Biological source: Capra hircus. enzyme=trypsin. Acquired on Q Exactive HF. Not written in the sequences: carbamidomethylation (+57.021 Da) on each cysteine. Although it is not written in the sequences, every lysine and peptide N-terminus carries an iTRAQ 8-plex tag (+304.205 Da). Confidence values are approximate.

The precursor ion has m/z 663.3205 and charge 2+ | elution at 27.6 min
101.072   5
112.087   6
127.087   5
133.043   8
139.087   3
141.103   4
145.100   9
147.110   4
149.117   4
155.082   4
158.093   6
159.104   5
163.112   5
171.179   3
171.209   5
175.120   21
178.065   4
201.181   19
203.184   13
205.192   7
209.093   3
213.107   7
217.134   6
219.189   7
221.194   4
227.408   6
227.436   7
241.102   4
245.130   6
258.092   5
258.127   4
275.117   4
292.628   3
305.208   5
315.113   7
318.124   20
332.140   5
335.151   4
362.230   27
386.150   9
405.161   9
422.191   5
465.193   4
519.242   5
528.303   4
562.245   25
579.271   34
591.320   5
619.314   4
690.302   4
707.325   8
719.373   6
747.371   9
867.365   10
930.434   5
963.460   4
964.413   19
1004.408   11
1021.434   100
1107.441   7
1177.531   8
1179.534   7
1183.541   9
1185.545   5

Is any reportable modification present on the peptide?
No reportable modification.

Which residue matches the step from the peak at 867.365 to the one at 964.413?
The gap is 97.048, which matches proline (P), residue mass 97.053.

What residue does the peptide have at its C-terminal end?
R, that is, arginine.

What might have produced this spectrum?
GPCQPFCR
Reliability: almost certain

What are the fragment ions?
579.271 = y4, 362.230 = b1, 562.245 = y4-NH3, 175.120 = y1, 318.124 = y2-NH3, 964.413 = y7, 867.365 = y6, 405.161 = int(PFC), 747.371 = b4, 386.150 = int(PCQ), 133.043 = C(cam) immonium, 707.325 = y5, 158.093 = y1-NH3, 112.087 = R-NH3 immonium, 101.072 = Q immonium, 591.320 = a3, 690.302 = y5-NH3, 335.151 = y2, 619.314 = b3, 465.193 = y3-NH3

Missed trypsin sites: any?
Zero missed sites.

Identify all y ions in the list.
y1, y2, y4, y5, y6 and y7.

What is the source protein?
Reversion-inducing cysteine-rich protein with Kazal motifs (A0A8C2PBG7), residues 748 to 755 (other genes whose proteins hold it: 3).

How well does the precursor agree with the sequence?
Using the theoretical m/z of 663.3234, one obtains an error of -4.4 ppm.